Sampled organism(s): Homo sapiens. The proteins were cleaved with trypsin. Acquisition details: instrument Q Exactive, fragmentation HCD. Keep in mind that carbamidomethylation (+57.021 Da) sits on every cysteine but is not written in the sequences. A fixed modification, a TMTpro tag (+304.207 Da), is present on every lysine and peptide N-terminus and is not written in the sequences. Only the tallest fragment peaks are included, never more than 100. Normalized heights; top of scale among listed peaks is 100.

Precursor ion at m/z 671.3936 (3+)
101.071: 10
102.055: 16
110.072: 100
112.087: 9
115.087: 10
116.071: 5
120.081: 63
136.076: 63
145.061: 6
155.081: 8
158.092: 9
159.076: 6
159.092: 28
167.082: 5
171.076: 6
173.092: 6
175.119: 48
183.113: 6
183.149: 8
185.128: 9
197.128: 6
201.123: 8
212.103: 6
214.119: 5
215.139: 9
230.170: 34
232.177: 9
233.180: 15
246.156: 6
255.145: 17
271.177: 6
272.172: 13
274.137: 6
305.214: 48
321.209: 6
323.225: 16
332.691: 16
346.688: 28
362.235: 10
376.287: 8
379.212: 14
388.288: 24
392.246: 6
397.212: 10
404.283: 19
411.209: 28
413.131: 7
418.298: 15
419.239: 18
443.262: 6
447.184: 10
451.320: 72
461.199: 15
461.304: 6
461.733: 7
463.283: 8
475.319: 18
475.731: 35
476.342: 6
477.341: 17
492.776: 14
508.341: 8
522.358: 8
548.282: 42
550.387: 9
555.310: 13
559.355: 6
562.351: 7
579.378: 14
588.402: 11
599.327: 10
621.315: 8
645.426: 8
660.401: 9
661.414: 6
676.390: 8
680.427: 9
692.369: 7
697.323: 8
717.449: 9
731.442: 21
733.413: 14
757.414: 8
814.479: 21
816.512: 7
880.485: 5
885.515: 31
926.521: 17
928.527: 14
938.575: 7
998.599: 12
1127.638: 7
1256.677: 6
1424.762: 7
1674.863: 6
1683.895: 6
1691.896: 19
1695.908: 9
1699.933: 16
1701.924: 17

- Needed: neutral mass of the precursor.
  2011.159 Da, which is the difference m/z − 1.00728 multiplied by 3.

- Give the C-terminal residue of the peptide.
  Arginine, written R.

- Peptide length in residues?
  It has 12 residues.

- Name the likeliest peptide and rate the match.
  #1 GLIEVKTDEFPR, confident, 99%

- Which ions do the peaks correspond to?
  102.055 (imm(E)); 112.087 (imm(R-NH3)); 120.081 (imm(F)); 158.092 (y1-NH3); 175.119 (y1); 255.145 (y2-NH3); 272.172 (y2); 305.214 (tag ion); 362.235 (b1); 419.239 (y3); 475.319 (b2); 548.282 (y4); 588.402 (b3); 717.449 (b4); 816.512 (b5); 1424.762 (y9)

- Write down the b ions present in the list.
  b1, b2, b3, b4 and b5.

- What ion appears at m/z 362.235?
  m/z 362.235 corresponds to b1, i.e. the first residue (G), charge 1+.

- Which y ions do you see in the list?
  y1, y2, y3, y4 and y9.

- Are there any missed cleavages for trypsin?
  It contains 1, located after K6.